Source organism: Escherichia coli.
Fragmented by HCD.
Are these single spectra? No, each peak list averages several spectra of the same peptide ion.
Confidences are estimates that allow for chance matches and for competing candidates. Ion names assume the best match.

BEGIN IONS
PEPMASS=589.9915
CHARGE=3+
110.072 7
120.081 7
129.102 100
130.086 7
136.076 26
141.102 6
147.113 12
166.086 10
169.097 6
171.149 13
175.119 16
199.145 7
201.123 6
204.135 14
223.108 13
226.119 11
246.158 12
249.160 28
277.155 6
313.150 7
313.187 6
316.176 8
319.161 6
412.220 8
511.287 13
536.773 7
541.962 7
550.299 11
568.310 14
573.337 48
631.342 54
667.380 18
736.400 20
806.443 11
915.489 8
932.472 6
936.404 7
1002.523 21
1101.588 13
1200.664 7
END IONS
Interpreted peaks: a1 = 129.102, y1-NH3 = 130.086, internal PA-CO = 141.102, y1 = 147.113, internal PA = 169.097, internal VV-CO = 171.149, internal VV = 199.145, y2 = 204.135, internal PAG = 226.119, internal PAGS = 313.150, internal PSK = 313.187, y6^2 = 316.176, y3 = 319.161, internal NLPS = 412.220, internal PAGSVV = 511.287, b6-H2O = 550.299, b6 = 568.310, y6 = 631.342, b7 = 667.380, y17^2 = 806.443, y9 = 915.489, y10 = 1002.523, y11 = 1101.588, y12 = 1200.664
What it could be: {"(cam)-VPAGSVVVSGNLPSKDGK": 0.99}
PTMs: carbamidomethylation on the N-terminus; Formula: C76H130N22O26; Share of listed intensity explained: 63%; Bond coverage: 9 of 17; Organism: Escherichia coli; Order not fixed by the main ion series: P2-V6, G10-L12, P13-K15